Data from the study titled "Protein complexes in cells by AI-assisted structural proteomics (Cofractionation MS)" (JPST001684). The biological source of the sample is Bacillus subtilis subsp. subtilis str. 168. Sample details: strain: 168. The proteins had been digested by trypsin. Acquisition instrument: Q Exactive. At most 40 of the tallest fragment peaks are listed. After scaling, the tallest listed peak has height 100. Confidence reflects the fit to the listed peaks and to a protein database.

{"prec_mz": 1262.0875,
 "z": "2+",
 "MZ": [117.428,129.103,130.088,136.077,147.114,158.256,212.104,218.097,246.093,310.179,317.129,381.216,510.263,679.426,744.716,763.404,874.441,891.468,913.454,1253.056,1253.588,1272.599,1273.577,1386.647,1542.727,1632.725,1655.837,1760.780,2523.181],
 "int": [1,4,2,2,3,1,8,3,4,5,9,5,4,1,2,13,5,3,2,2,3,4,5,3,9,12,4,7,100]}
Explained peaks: 147.114 -> y1+ +K; 310.179 -> y2+ +Y; 381.216 -> y3+ +A; 510.263 -> y4+ +E; 763.404 -> y7+ +PGV; 891.468 -> y8+ +Q; 1272.599 -> y11+ +PFD[+21.9819]; 1386.647 -> y12+ +N; 1542.727 -> y14+ +GV; 1655.837 -> y15+ +L; 246.093 -> b2+ +AC[+71.0371]; 317.129 -> b3+ +A; 1632.725 -> b15+; 1760.780 -> b16+ +Q; 129.103 -> y1-H2O+; 130.088 -> y1-NH3+; 874.441 -> y8-NH3+; 218.097 -> a2+; 1253.588 -> precursor-NH3++; 2523.181 -> precursor+; 212.104 -> NP internal; 136.077 -> imm(Y)
Possible peptides:
* AC[+71.0371]AMSGYLLGVNPFDQPGVEAYK + a sodium ion in place of a proton (+21.982 Da) (site open): 0.40